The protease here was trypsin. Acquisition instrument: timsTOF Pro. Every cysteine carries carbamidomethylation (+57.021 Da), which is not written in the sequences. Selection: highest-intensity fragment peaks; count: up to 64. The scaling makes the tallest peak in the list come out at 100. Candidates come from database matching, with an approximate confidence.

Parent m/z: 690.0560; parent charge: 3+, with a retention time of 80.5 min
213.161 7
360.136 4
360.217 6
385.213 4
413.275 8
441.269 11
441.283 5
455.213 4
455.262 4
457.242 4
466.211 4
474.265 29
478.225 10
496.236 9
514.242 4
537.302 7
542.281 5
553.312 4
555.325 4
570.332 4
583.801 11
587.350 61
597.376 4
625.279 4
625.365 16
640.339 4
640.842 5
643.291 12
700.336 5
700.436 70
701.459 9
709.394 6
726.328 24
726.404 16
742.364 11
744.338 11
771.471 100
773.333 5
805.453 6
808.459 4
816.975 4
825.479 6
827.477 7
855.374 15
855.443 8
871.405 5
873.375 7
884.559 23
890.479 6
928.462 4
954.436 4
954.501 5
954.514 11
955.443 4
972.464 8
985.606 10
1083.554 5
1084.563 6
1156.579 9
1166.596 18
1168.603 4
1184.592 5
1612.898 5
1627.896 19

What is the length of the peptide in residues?
It contains 19 residues.

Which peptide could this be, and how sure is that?
VIVEPTSVEETIAILNNVK (99%)

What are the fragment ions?
213.161 b2, 413.275 a4, 441.269 b4, 455.262 internal ILNN, 457.242 y4-17, 474.265 y4, 570.332 y5-17, 587.350 y5, 643.291 internal PTSVEE, 700.436 y6, 726.404 b7, 771.471 y7, 805.453 y15-18(2+), 825.479 b8, 884.559 y8, 954.514 b9, 985.606 y9, 1083.554 b10, 1084.563 b10+i, 1166.596 b11-18, 1184.592 b11, 1627.896 y15

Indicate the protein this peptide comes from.
Clp protease ClpC (BKM63_13880, A0A1J7BSE1), residues 367 to 385 (other genes whose proteins hold it: 1).